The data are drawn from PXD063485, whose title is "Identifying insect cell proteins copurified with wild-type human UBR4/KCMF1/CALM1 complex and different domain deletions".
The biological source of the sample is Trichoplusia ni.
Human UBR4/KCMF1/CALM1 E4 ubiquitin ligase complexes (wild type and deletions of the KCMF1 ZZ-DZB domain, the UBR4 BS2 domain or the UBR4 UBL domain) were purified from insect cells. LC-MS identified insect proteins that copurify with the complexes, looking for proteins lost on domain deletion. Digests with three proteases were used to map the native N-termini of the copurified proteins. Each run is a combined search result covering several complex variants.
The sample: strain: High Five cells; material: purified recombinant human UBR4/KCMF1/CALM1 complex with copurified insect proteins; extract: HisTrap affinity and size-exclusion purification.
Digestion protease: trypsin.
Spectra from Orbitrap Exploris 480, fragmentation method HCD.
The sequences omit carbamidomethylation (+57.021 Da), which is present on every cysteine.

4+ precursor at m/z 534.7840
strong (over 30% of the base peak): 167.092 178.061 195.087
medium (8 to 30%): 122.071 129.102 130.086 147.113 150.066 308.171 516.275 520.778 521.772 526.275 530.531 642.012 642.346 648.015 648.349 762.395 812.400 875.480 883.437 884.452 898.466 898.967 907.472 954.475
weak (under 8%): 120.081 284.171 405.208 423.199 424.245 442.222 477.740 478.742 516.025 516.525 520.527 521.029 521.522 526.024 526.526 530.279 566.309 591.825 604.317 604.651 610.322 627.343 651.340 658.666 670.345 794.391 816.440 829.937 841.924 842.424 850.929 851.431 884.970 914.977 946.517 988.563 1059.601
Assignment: GHLDMVRFLLAAGADREHK
Estimated probability: 99%
Modifications: none; Chemical formula: C93H150N30O26S; Mass error: +0.5 ppm; Intensity explained: 59%; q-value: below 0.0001; Protein: Ankyrin repeat domain-containing protein 17 isoform X1 (LOC113496677, A0A7E5VUF2); Protein's organism: Trichoplusia ni; Order taken from the database: M5-R7, G13-E17
Ions assigned: 120.081 Imm-F; 129.102 y1-H2O; 130.086 y1-NH3; 147.113 y1; 167.092 a2; 195.087 b2; 284.171 y2; 308.171 b3; 405.208 b7++; 423.199 b4; 442.222 y8++; 477.740 y9++; 478.742 b8++; 520.527 y18++++; 520.778 y18++++ isotope; 521.029 y18++++ 2nd isotope; 526.275 b9-H2O++; 530.279 parent-H2O++++; 530.531 parent-NH3++++; 591.825 b10++; 610.322 y16+++; 627.343 b11++; 648.015 y17+++; 648.349 y17+++ isotope; 794.391 y7-H2O; 812.400 y7; 883.437 y8; 914.977 y16++; 954.475 y9